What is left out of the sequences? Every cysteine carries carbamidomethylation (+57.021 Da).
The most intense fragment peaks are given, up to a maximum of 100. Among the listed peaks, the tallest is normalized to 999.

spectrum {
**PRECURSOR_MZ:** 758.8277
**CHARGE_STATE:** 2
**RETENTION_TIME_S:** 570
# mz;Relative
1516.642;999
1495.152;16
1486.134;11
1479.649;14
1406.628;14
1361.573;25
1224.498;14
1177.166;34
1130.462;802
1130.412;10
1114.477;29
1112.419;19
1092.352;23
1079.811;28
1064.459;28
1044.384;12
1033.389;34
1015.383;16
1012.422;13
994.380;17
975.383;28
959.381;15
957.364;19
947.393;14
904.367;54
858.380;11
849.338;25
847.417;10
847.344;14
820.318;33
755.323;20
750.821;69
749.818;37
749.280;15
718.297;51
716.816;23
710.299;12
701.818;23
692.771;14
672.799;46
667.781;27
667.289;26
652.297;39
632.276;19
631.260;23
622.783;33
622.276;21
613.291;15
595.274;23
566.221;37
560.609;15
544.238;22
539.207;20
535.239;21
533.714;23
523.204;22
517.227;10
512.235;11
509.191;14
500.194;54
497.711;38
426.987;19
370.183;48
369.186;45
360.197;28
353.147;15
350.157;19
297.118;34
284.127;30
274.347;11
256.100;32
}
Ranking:
#1 DGTLPEGESSGHGHH: 99%
Modifications: none
Formula: C61H89N21O25
Calculated monoisotopic mass: 1515.6338 Da
Error: +4.6 ppm
Matched intensity: 62%
Bond coverage: 9 of 14
Protein match: Uncharacterized protein (CHLRE_17g725400v5, A8J6N0)
Location: 110-124
Measured neutral mass: 1515.641 Da
Order not fixed by the main ion series: D1-G2, P5-E6, G11-H12, G13-H14
Fragment ions: 1516.64 parent; 1130.46 y11; 904.37 y9; 718.30 y7; 672.80 y13++; 652.30 b7-H2O; 749.82 parent-H2O++; 1361.57 b14; 595.27 b6-H2O; 544.24 y5; 622.28 y12++; 350.16 y3; 847.34 y8; 1012.42 b11-H2O

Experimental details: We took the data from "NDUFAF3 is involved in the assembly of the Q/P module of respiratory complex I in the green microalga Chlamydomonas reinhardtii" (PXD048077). The sample under study is from Chlamydomonas reinhardtii. The proteins were cleaved with trypsin. Instrument: Q Exactive.